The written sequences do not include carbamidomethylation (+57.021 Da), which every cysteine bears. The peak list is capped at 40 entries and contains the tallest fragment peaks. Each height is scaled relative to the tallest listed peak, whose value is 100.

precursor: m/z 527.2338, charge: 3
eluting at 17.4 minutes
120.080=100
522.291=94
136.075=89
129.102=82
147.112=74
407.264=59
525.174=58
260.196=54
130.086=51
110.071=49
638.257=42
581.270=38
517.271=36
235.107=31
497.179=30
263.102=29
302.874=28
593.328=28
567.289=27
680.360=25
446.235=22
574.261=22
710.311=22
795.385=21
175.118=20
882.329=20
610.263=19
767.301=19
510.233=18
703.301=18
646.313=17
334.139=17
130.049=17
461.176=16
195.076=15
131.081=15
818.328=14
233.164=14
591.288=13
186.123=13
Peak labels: {"147.11": "y1", "260.20": "y2", "407.26": "y3", "522.29": "y4", "593.33": "y5", "680.36": "y6", "795.39": "y7", "129.10": "y1-H2O", "130.09": "y1-NH3", "525.17": "b4-H2O", "638.26": "b5-H2O", "767.30": "b6-H2O", "882.33": "b7-H2O", "235.11": "N(deam)F-CO internal", "263.10": "N(deam)F internal", "334.14": "AN(deam)F internal", "110.07": "Imm-H", "120.08": "Imm-F"}
Candidates:
1) EEM(ox)HLEDSAN(deam)FIK	high
Modifications: oxidation on M3 and deamidation on N10
Calculated monoisotopic mass: 1578.6872 Da
Precursor error: -4.8 ppm
Share of listed intensity explained: 62%
Bond coverage: 7 of 12

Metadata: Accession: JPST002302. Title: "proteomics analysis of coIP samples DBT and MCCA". Derived from Mus musculus. Sample details: genotype: wild type; treatment: anti-DBT antibody pull-down. Digestion enzyme: trypsin. Spectra were acquired by HCD fragmentation; the instrument was Q Exactive.